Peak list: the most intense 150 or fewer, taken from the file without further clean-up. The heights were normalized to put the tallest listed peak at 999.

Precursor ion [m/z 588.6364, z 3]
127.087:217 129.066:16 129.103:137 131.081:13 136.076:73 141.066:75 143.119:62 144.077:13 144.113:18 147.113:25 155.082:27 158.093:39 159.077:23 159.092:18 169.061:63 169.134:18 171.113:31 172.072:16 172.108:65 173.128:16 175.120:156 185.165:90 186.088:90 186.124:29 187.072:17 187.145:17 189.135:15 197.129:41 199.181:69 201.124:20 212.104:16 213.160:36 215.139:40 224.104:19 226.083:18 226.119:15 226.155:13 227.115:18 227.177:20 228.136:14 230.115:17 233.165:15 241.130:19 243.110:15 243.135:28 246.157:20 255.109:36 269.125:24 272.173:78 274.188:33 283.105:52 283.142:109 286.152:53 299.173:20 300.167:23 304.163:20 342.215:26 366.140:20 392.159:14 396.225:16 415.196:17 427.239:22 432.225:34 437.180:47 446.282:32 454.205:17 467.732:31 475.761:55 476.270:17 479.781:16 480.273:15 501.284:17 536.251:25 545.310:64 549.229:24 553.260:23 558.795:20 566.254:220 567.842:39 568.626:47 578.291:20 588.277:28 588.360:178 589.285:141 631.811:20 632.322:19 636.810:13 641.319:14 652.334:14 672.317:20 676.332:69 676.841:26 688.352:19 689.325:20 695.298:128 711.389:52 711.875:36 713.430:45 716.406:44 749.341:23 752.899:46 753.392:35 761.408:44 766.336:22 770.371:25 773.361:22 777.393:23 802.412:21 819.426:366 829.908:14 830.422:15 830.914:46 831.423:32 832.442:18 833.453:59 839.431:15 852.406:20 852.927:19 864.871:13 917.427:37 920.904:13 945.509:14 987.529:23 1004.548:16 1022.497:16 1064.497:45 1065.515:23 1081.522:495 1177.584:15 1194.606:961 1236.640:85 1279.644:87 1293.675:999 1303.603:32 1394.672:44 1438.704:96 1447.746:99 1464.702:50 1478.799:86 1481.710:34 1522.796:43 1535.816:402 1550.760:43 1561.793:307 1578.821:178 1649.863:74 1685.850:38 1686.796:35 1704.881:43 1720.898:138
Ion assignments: 136.076 -> immonium Y; 144.077 -> int(NG-CO); 158.093 -> a2; 169.061 -> b2-NH3; 172.072 -> int(NG); 175.120 -> y1; 185.165 -> int(VI-CO); 186.088 -> b2; 213.160 -> int(VI); 226.083 -> b3-NH3; 227.115 -> b5-H2O++; 243.110 -> b3; 272.173 -> y2; 283.105 -> b4-NH3; 286.152 -> int(GGK[+43.0058]); 392.159 -> int(NNY); 454.205 -> b5-NH3; 467.732 -> y7++; 688.352 -> y5-NH3; 761.408 -> y12++; 819.426 -> y6; 917.427 -> y7-NH3; 1064.497 -> y8-NH3; 1065.515 -> y8-NH3 isotope; 1081.522 -> y8; 1177.584 -> y9-NH3; 1194.606 -> y9; 1293.675 -> y10; 1447.746 -> y11-NH3; 1561.793 -> y13-NH3; 1578.821 -> y13
What it could be:
1. ANGGK[+43.0058]VIFDNNYRPR, 0.75
2. something unlisted, 0.25

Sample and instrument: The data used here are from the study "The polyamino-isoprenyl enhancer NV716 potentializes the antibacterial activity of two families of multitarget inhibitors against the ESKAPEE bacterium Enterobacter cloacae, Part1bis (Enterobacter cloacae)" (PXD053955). Origin (species): Enterobacter cloacae. The sample: strain: ATCC 23355; material: cell lysate; extract: streptavidin enrichment of click-labelled proteins. Digestion of the proteins employed trypsin. Acquisition instrument: Q Exactive Plus. Peaks come from MaxQuant's processed lists, in which most multiply charged fragments are given as 1+.